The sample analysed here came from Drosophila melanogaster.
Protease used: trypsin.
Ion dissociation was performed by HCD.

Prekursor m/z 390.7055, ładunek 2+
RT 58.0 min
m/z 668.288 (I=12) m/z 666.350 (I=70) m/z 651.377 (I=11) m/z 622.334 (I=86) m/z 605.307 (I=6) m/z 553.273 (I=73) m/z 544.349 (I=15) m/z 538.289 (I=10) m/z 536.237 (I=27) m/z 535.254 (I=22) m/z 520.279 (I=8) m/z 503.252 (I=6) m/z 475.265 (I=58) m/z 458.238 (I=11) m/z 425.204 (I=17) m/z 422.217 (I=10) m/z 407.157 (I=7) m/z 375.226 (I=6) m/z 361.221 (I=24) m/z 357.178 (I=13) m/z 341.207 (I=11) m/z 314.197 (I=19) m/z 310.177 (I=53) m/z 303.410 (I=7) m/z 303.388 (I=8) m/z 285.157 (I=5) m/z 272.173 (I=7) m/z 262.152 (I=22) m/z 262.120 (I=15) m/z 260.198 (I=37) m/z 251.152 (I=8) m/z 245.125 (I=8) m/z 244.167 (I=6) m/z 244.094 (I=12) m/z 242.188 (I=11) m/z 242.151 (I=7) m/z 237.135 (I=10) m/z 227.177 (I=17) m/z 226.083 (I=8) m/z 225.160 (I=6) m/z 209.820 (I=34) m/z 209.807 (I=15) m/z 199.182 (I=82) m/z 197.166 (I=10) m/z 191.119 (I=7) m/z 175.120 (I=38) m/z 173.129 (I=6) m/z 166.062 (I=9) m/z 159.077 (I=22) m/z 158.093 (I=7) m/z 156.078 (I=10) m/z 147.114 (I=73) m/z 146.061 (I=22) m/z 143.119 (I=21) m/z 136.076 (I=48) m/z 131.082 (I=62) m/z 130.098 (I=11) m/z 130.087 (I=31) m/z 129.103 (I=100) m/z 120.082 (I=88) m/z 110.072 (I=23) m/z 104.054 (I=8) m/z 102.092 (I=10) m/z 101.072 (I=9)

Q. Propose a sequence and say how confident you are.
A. {"SAFNVSR": 0.99}

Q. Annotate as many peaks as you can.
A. 175.12 (y1) | 262.15 (y2) | 361.22 (y3) | 475.27 (y4) | 622.33 (y5) | 159.08 (b2) | 158.09 (y1-NH3) | 245.13 (y2-NH3) | 458.24 (y4-NH3) | 605.31 (y5-NH3) | 131.08 (a2) | 120.08 (imm(F))

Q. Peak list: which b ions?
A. b2.

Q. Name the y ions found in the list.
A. y1, y2, y3, y4 and y5.

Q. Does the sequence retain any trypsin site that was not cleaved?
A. The peptide contains none.

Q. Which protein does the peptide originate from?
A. acetyl-CoA C-acyltransferase (Mtpbeta, O77466), residues 222 to 228.